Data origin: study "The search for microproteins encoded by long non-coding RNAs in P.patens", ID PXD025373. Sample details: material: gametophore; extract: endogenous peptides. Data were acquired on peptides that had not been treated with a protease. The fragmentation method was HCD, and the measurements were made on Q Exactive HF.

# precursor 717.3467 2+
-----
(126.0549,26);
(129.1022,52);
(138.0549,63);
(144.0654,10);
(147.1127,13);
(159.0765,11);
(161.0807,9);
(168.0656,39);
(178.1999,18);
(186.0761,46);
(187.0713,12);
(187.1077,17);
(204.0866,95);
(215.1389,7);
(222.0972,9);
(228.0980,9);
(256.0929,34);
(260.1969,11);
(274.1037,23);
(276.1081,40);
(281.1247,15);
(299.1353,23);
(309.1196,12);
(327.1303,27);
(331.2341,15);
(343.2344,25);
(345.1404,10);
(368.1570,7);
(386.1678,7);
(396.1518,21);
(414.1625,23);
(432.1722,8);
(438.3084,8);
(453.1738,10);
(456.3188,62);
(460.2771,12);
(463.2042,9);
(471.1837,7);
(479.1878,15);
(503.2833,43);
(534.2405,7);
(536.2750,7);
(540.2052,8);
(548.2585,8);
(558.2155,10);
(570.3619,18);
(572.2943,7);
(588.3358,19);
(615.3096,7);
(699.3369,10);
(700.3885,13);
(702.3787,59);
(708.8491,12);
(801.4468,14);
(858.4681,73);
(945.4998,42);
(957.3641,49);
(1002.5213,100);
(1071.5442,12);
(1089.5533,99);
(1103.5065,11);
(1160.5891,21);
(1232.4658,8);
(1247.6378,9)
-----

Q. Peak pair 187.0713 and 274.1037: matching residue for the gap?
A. Gap: 87.0324 | Match: serine (S) | Residue mass: 87.0320

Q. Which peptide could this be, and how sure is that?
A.
1. EGSASGSGVNGAEALK (confidence 99%)

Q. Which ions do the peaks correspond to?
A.
* 129.1022 = y1-H2O
* 147.1127 = y1
* 159.0765 = a2
* 187.0713 = b2
* 256.0929 = b3-H2O
* 260.1969 = y2
* 274.1037 = b3
* 327.1303 = b4-H2O
* 331.2341 = y3
* 345.1404 = b4
* 414.1625 = b5-H2O
* 432.1722 = b5
* 460.2771 = y4
* 471.1837 = b6-H2O
* 536.2750 = y12-H2O^2
* 558.2155 = b7-H2O
* 588.3358 = y6
* 615.3096 = y14-H2O^2
* 702.3787 = y7
* 801.4468 = y8
* 858.4681 = y9
* 945.4998 = y10
* 1002.5213 = y11
* 1071.5442 = y12-H2O
* 1089.5533 = y12
* 1160.5891 = y13

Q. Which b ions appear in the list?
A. b2, b3, b4 and b5.